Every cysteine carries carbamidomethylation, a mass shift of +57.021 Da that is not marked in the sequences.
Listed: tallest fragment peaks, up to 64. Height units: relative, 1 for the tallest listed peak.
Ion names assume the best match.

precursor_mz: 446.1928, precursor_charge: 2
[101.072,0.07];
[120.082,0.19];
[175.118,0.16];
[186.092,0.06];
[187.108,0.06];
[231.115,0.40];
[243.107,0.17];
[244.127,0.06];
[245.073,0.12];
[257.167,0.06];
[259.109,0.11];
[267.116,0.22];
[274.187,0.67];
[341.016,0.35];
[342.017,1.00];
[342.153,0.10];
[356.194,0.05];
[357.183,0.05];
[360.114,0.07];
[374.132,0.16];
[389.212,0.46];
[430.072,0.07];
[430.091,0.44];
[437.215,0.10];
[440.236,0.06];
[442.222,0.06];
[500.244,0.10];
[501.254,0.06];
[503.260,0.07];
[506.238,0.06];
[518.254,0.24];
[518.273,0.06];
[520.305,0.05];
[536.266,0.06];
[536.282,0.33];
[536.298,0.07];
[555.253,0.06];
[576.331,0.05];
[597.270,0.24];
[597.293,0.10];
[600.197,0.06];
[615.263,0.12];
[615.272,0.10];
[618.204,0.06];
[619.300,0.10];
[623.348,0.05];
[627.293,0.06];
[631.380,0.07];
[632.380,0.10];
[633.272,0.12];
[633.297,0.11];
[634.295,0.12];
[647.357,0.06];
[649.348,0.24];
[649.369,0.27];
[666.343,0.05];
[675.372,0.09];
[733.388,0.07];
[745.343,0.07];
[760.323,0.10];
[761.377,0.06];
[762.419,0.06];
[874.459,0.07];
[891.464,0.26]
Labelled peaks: 175.118 y1 +R, 274.187 y2 +V, 389.212 y3 +D, 518.254 y4 +E, 633.272 y5 +D, 259.109 b2 +[Gln->pyro-Glu]-QF, 374.132 b3 +D, 618.204 b5 +ED, 500.244 y4-H2O, 615.272 y5-H2O, 600.197 b5-H2O, 231.115 a2, 120.082 imm F
Rank 1: [Gln->pyro-Glu]-QFDEDVR
Probability correct: 0.99
PTMs: cyclisation to pyroglutamate on the N-terminus
Chemical formula: C38H54N10O15
Explained intensity: 30%
Bonds covered: 5 of 6
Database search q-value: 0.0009
Order not fixed by the main ion series: Q1-F2

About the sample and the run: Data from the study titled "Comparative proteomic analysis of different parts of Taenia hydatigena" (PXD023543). Species of origin: Taenia hydatigena. The study compares the proteomes of two parts of the larval cyst (Cysticercus tenuicollis) of the canine tapeworm Taenia hydatigena: the scolex (CS) and the cyst without the scolex (CWS). The cysts were collected from the mesentery of slaughtered sheep and profiled by label-free LC-MS/MS, with selected proteins validated by Western blotting. Peptides were produced with trypsin as the protease. Data acquired on TripleTOF 5600.